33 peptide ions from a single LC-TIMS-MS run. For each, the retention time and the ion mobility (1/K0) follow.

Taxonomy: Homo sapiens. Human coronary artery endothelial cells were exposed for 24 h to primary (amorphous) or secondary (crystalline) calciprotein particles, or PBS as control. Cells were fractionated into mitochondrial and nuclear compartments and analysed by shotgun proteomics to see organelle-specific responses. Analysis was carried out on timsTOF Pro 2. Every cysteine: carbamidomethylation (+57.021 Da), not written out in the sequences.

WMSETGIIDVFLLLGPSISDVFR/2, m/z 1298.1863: 54.6 min, 1/K0 1.346
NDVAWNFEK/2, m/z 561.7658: 23.5 min, 1/K0 0.846
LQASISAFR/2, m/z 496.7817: 22.8 min, 1/K0 0.822
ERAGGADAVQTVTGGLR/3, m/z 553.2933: 19.4 min, 1/K0 0.793
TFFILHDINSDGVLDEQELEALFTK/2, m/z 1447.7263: 52.2 min, 1/K0 1.396
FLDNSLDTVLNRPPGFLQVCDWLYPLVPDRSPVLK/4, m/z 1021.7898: 52.7 min, 1/K0 1.103
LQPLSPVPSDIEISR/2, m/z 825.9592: 37.3 min, 1/K0 1.059
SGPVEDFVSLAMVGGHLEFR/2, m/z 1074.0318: 50.5 min, 1/K0 1.322
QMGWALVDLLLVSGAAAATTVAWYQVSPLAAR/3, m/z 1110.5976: 54.6 min, 1/K0 1.329
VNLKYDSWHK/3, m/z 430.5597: 13.4 min, 1/K0 0.735
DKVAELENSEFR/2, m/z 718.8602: 19.3 min, 1/K0 0.969
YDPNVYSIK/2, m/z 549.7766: 19.7 min, 1/K0 0.859
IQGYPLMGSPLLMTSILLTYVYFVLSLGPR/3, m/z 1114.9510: 54.8 min, 1/K0 1.163
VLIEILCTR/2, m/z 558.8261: 37.3 min, 1/K0 0.889
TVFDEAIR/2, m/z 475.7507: 22.4 min, 1/K0 0.816
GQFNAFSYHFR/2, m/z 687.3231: 26.7 min, 1/K0 0.983
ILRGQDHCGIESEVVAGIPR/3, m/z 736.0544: 26.3 min, 1/K0 0.910
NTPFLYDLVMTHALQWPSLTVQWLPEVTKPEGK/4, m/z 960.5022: 53.2 min, 1/K0 1.139
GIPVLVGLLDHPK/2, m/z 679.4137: 42.1 min, 1/K0 1.012
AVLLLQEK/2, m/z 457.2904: 23.1 min, 1/K0 0.799
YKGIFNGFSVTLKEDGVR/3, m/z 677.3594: 34.2 min, 1/K0 0.897
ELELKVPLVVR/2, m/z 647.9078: 37.7 min, 1/K0 0.964
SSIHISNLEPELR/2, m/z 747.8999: 26.6 min, 1/K0 1.008
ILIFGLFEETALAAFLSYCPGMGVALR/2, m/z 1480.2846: 54.6 min, 1/K0 1.480
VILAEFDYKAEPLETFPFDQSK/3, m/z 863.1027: 47.5 min, 1/K0 0.969
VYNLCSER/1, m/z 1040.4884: 25.3 min, 1/K0 1.203
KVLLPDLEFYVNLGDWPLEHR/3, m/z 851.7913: 51.2 min, 1/K0 1.068
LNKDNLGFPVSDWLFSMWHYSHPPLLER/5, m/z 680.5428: 51.8 min, 1/K0 0.958
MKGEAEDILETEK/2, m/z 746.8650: 16.9 min, 1/K0 0.998
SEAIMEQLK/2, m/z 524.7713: 19.5 min, 1/K0 0.853
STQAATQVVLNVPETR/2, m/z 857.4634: 27.1 min, 1/K0 1.138
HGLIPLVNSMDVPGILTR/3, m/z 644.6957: 47.9 min, 1/K0 0.819
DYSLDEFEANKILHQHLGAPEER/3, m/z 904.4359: 35.9 min, 1/K0 1.071